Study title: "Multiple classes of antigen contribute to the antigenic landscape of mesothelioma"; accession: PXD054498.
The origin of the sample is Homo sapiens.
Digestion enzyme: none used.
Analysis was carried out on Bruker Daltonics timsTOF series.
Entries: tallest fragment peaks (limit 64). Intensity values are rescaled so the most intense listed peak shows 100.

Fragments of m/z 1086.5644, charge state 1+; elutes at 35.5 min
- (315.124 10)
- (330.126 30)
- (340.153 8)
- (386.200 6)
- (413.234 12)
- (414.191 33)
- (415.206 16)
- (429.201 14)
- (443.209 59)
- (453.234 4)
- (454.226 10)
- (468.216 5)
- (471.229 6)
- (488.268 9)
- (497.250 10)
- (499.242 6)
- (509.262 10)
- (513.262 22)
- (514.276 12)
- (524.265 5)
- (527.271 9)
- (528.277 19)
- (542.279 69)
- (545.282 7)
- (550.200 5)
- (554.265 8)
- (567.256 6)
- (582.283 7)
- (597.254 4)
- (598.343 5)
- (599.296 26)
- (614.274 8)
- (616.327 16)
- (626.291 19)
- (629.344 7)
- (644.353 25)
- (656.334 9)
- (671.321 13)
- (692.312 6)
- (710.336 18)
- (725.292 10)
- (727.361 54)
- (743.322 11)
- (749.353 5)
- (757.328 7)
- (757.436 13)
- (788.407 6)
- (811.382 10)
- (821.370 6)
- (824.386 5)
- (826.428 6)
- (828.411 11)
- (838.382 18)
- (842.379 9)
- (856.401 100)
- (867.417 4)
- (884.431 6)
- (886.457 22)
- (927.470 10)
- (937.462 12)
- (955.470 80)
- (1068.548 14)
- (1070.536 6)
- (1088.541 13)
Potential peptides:
* AEELVGQEVL (99%)
Modifications: none | Elemental formula: C47H79N11O18 | Precursor mass error: -3.1 ppm | Intensity explained: 64% | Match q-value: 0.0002 | Source protein: Phospholipase A and acyltransferase 3 (PLAAT3, P53816) | Organism: Homo sapiens | Residues whose order the peaks leave open: A1-E2
Matched peaks:
* 856.401 = b8
* 955.470 = b9
* 542.279 = b5
* 443.209 = b4
* 727.361 = b7
* 414.191 = internal VGQE
* 330.126 = b3
* 599.296 = b6
* 644.353 = y6
* 886.457 = y8
* 710.336 = b7-NH3
* 838.382 = b8-H2O
* 1068.548 = p-H2O
* 757.436 = y7
* 937.462 = b9-H2O
* 514.276 = a5
* 828.411 = a8
* 315.124 = internal GQE
* 927.470 = a9
* 488.268 = y4
* 527.271 = y5-H2O
* 545.282 = y5
* 524.265 = b5-H2O